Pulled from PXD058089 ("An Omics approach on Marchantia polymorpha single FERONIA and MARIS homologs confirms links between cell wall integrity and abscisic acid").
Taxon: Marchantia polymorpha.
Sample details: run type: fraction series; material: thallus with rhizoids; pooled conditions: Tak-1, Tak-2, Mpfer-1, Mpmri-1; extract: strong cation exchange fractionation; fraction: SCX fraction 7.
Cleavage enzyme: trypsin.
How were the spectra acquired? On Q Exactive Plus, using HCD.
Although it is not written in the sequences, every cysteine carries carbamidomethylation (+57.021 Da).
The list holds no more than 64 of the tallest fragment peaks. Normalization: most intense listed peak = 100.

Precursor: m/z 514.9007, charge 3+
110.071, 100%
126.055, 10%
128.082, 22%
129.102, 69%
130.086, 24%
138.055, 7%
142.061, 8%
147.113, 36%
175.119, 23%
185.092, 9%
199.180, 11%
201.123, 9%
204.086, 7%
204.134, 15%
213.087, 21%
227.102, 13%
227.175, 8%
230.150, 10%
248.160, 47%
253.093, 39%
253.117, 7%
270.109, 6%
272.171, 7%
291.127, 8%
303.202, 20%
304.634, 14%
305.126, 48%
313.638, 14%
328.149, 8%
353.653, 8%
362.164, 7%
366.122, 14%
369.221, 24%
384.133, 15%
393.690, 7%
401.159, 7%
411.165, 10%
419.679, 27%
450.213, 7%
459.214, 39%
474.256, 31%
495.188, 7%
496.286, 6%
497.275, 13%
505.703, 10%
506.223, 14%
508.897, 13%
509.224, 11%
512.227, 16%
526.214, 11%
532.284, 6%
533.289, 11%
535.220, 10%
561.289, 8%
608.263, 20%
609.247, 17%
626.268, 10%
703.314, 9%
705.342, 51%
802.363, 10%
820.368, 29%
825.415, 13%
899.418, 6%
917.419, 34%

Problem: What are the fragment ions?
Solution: 110.071 -> imm(H), 129.102 -> y1-H2O+, 130.086 -> y1-NH3+, 147.113 -> y1+, 185.092 -> int(SP), 213.087 -> int(PD), 227.102 -> int(PE), 230.150 -> y2-H2O+, 248.160 -> y2+, 253.093 -> b2+, 270.109 -> int(PDG), 304.634 -> b5-H2O++, 305.126 -> b5-NH3++, 313.638 -> b5++, 328.149 -> int(PET), 353.653 -> b6-NH3++, 362.164 -> b6++, 366.122 -> b3-H2O+, 384.133 -> b3+, 411.165 -> b7-NH3++, 419.679 -> b7++, 450.213 -> y9-H2O++, 459.214 -> y9++, 474.256 -> y4+, 508.897 -> parent-H2O+++, 509.224 -> parent-NH3+++, 512.227 -> b4+, 526.214 -> b10-H2O++, 535.220 -> b10++, 561.289 -> y5+, 608.263 -> b5-H2O+, 609.247 -> b5-NH3+, 626.268 -> b5+, 703.314 -> y13++, 705.342 -> y7+, 802.363 -> y8-H2O+, 820.368 -> y8+, 899.418 -> y9-H2O+, 917.419 -> y9+

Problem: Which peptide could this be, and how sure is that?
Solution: HDMKNPDGSSPETK
Posterior probability: 0.99